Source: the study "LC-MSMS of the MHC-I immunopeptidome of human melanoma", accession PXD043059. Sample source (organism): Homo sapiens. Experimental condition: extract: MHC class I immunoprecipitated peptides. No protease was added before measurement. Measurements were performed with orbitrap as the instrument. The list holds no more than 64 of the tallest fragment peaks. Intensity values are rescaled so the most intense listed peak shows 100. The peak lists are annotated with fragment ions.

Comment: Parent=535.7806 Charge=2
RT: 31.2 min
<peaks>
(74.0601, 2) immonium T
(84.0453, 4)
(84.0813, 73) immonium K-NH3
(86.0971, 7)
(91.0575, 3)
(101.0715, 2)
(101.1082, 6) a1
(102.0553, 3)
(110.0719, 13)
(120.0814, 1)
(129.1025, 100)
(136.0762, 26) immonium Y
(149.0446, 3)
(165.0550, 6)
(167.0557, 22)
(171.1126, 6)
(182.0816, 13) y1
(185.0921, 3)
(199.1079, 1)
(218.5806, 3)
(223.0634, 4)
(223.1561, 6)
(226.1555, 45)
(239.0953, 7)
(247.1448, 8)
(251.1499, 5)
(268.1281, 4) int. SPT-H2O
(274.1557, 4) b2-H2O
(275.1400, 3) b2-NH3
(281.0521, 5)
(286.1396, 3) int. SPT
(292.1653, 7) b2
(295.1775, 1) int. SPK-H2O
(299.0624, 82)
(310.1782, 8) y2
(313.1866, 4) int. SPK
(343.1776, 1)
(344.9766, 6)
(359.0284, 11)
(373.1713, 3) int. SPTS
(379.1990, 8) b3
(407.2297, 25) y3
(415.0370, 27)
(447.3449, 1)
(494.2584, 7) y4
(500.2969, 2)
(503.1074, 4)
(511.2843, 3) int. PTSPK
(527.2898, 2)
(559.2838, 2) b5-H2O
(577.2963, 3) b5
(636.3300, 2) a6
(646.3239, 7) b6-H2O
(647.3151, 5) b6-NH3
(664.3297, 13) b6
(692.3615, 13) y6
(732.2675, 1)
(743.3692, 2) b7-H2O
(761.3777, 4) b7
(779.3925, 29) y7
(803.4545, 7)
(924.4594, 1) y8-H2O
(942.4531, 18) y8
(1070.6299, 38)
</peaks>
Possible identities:
- KYSPTSPKY, high
PTMs: none
Share of listed intensity explained: 40%
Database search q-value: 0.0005
Taxon: Homo sapiens
Observed mass: 1069.547 Da
Residues the ladder does not order: P4-T5